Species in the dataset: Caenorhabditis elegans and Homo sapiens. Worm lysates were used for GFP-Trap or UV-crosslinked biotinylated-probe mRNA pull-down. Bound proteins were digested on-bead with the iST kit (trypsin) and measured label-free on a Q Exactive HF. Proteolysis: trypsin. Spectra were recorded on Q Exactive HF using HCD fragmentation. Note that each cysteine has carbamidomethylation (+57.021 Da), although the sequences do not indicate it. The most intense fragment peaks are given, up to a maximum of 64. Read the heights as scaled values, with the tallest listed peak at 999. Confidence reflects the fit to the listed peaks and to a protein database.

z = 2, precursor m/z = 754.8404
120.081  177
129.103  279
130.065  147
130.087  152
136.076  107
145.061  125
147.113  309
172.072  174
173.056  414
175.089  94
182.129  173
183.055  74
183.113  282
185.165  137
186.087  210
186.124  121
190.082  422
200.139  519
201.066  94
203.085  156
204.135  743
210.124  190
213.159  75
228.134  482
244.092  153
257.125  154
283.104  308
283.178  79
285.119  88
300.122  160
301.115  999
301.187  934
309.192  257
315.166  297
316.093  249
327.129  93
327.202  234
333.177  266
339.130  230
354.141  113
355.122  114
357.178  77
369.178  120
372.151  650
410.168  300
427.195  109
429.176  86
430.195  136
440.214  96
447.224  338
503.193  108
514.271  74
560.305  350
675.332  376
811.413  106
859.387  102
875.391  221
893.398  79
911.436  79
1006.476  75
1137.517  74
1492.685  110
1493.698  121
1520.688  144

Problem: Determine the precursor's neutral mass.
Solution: 1507.666 Da, found by subtracting 1.00728 from the m/z and multiplying the difference by 2.

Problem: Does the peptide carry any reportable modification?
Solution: Yes. Modification entry: dioxidation on W7.

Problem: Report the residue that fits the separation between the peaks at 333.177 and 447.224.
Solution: With a residue mass of 114.043, asparagine (N) matches the gap of 114.047.

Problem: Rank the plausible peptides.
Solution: DGQAMLW(diox)DLNEGK - 0.90

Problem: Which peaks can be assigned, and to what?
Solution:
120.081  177 [?]
129.103  279 [y(1)-H2O]
130.065  147 [?]
130.087  152 [y(1)-NH3]
136.076  107 [?]
145.061  125 [a(2)]
147.113  309 [y(1)]
172.072  174 [?]
173.056  414 [b(2)]
175.089  94 [int AM-CO]
182.129  173 [?]
183.055  74 [?]
183.113  282 [?]
185.165  137 [?]
186.087  210 [int GQ]
186.124  121 [y(2)-H2O]
190.082  422 [?]
200.139  519 [int LN-CO]
201.066  94 [?]
203.085  156 [int AM]
204.135  743 [y(2)]
210.124  190 [?]
213.159  75 [?]
228.134  482 [int LN]
244.092  153 [int NE]
257.125  154 [int GQA]
283.104  308 [b(3)-H2O]
283.178  79 [?]
285.119  88 [?]
300.122  160 [?]
301.115  999 [b(3)]
301.187  934 [?]
309.192  257 [?]
315.166  297 [y(3)-H2O]
316.093  249 [?]
327.129  93 [?]
327.202  234 [?]
333.177  266 [y(3)]
339.130  230 [?]
354.141  113 [b(4)-H2O]
355.122  114 [b(4)-NH3]
357.178  77 [int LNE]
369.178  120 [?]
372.151  650 [b(4)]
410.168  300 [?]
427.195  109 [?]
429.176  86 [?]
430.195  136 [y(4)-NH3]
440.214  96 [?]
447.224  338 [y(4)]
503.193  108 [b(5)]
514.271  74 [?]
560.305  350 [y(5)]
675.332  376 [y(6)]
811.413  106 [?]
859.387  102 [?]
875.391  221 [y(7)-H2O]
893.398  79 [y(7)]
911.436  79 [?]
1006.476  75 [y(8)]
1137.517  74 [y(9)]
1492.685  110 [?]
1493.698  121 [?]
1520.688  144 [?]

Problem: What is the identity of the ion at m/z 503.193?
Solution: It is b(5) at m/z 503.193: the first 5 residues (DGQAM), charge 1+.